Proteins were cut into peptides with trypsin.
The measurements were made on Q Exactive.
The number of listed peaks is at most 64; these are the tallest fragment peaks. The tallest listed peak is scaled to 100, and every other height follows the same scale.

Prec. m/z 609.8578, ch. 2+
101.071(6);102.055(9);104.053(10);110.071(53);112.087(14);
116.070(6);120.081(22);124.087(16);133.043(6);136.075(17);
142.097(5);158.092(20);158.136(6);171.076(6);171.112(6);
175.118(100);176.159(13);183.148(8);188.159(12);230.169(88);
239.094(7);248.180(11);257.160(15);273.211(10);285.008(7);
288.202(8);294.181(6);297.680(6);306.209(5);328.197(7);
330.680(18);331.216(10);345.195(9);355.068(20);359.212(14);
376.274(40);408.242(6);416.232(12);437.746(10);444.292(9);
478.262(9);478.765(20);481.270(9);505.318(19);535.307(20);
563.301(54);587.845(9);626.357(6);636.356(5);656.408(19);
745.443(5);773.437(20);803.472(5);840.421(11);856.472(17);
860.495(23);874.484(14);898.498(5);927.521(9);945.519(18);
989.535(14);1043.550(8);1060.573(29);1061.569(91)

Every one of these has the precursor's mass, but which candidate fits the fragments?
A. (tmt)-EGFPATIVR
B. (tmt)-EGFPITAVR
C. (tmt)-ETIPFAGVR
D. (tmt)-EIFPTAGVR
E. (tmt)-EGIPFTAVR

Best fit: B

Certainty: 99%
Assignments:
  102.06 imm E
  112.09 imm R-NH3
  120.08 imm F
  158.09 y1-NH3
  175.12 y1
  230.17 tag ion
  257.16 y2-NH3
  328.20 y3-NH3
  331.22 a1
  359.21 b1
  416.23 b2
  535.31 a3
  563.30 b3
  656.41 y6
  745.44 a5
  773.44 b5
  803.47 y7
  856.47 b6-H2O
  860.50 y8
  874.48 b6
  945.52 b7